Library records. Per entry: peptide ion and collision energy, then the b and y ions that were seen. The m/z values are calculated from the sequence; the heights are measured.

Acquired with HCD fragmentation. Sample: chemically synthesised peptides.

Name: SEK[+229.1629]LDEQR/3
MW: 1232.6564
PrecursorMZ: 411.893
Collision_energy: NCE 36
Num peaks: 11
175.119 61 y1
217.082 52 b2
287.674 9 b3^2
303.178 90 y2
432.220 81 y3
509.298 83 y6^2
547.247 100 y4
573.819 8 y7^2
574.340 86 b3
660.331 49 y5
687.424 6 b4

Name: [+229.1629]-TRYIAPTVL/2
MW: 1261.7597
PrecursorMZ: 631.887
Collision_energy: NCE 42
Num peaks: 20
132.102 22 y1
231.170 32 y2
331.218 8 b1
332.218 3 y3
382.237 39 b4^2
417.755 78 b5^2
429.271 14 y4
466.282 100 b6^2
466.782 38 y8^2
487.319 25 b2
500.308 3 y5
516.806 85 b7^2
566.340 12 b8^2
650.382 20 b3
763.466 32 b4
834.503 55 b5
931.556 5 b6
932.556 3 y8
1032.604 28 b7
1131.672 2 b8

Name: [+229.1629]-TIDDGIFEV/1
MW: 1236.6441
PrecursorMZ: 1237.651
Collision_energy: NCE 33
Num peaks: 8
331.218 49 b1
444.302 64 b2
559.329 57 b3
674.356 100 b4
731.377 64 b5
844.461 62 b6
991.530 32 b7
1120.572 41 b8

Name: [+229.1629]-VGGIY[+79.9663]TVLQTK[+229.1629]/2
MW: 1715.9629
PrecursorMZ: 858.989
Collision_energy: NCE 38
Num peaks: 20
329.239 100 b1
376.276 77 y1
386.260 49 b2
443.282 46 b3
477.323 74 y2
556.366 38 b4
605.382 57 y3
718.466 54 y4
799.395 18 b5
817.534 17 y5
900.443 19 b6
918.582 17 y6
999.511 23 b7
1112.595 21 b8
1161.612 11 y7
1240.654 11 b9
1274.696 3 y8
1331.717 7 y9
1341.702 2 b10
1388.739 18 y10

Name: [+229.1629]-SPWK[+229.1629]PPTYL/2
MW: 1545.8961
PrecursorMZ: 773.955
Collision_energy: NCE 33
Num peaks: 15
295.165 3 y2
317.202 81 b1
414.255 1 b2
479.300 68 b4^2
493.266 6 y4
527.826 11 b5^2
590.318 100 y5
600.334 10 b3
615.858 11 y8^2
626.876 36 b7^2
708.408 28 b8^2
947.576 9 y6
957.592 30 b4
1133.656 2 y7
1230.708 20 y8

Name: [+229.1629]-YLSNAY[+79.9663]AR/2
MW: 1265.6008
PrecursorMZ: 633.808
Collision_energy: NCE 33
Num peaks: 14
175.119 100 y1
246.156 9 y2
393.234 76 b1
489.186 4 y3
506.318 47 b2
560.223 15 y4
593.350 27 b3
674.266 16 y5
707.393 33 b4
761.298 53 y6
778.430 52 b5
874.382 62 y7
1021.459 27 b6
1092.496 36 b7

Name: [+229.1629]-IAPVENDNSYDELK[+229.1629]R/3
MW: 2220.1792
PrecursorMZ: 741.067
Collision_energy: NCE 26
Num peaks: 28
175.119 16 y1
266.692 1 y2^2
323.234 15 y3^2
343.254 45 b1
387.755 76 y4^2
414.291 52 b2
445.269 4 y5^2
511.344 1 b3
526.801 3 y6^2
532.377 1 y2
570.317 5 y7^2
610.413 10 b4
627.338 100 y8^2
645.461 1 y3
739.455 13 b5
774.503 4 y4
806.394 6 y11^2
853.498 3 b6
855.928 2 y12^2
904.455 54 y13^2
939.973 50 y14^2
968.525 28 b7
1024.041 16 b14^2
1052.594 2 y6
1082.568 2 b8
1253.669 1 y8
1447.690 12 b11
1576.733 2 b12

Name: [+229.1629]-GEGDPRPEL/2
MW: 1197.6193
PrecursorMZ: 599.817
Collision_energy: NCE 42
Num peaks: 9
261.145 1 y2
287.192 3 b1
358.197 17 y3
416.234 5 b2
421.222 1 b6^2
473.256 5 b3
514.298 1 y4
588.283 100 b4
611.351 90 y5

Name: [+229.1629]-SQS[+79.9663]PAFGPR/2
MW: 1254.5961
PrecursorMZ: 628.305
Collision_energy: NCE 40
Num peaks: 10
175.119 65 y1
272.172 19 y2
317.202 38 b1
329.193 25 y3
445.261 26 b2
476.262 16 y4
547.299 4 y5
612.259 2 b3
644.352 100 y6
780.349 6 b5

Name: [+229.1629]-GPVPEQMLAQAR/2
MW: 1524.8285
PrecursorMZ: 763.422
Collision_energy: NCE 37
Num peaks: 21
175.119 50 y1
246.156 8 y2
287.192 60 b1
374.215 7 y3
384.244 16 b2
445.252 11 y4
483.313 94 b3
522.269 4 y9^2
558.336 9 y5
689.376 10 y6
709.408 25 b5
817.435 26 y7
837.467 39 b6
946.477 8 y8
968.507 31 b7
1043.530 100 y9
1081.591 15 b8
1142.599 6 y10
1152.628 14 b9
1239.651 35 y11
1280.687 6 b10